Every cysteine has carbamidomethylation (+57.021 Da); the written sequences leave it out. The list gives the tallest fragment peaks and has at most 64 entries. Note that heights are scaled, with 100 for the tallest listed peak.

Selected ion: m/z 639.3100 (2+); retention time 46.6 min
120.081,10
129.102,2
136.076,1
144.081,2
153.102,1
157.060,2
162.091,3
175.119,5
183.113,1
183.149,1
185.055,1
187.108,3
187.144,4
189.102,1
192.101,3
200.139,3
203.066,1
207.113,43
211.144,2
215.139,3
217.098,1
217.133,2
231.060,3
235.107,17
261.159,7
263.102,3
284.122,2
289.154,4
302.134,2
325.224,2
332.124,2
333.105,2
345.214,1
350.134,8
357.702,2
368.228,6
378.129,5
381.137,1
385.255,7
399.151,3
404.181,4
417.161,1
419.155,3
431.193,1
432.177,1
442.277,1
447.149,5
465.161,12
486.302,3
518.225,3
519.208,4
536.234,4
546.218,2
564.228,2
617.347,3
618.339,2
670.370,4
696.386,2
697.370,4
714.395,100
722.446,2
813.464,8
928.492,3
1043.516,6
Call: SFDDVPMTPLR - confident, 99%
Modifications: none
Calculated mass: 1276.6122 Da
Precursor mass error: -5.3 ppm
Cleavages seen: 8 of 10
From protein: BRCA2 and CDKN1A-interacting protein (BCCIP, Q9P287)
Protein positions: 281-291
Order not fixed by the main ion series: S1-F2, P9-L10
Fragment assignments:
mz,ion
175.119,y(1)+
385.255,y(3)+
486.302,y(4)+
617.347,y(5)+
714.395,y(6)+
357.702,y(6)++
813.464,y(7)+
928.492,y(8)+
1043.516,y(9)+
235.107,b(2)+
350.134,b(3)+
465.161,b(4)+
564.228,b(5)+
368.228,y(3)-NH3+
696.386,y(6)-H2O+
697.370,y(6)-NH3+
217.098,b(2)-H2O+
332.124,b(3)-H2O+
447.149,b(4)-H2O+
546.218,b(5)-H2O+
207.113,a(2)+
536.234,a(5)+
183.149,int. PL-CO
203.066,int. DD-CO
211.144,int. PL
231.060,int. DD
263.102,int. FD
378.129,int. FDD
120.081,F immonium

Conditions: Material from Homo sapiens was analysed. Precursors were fragmented using HCD.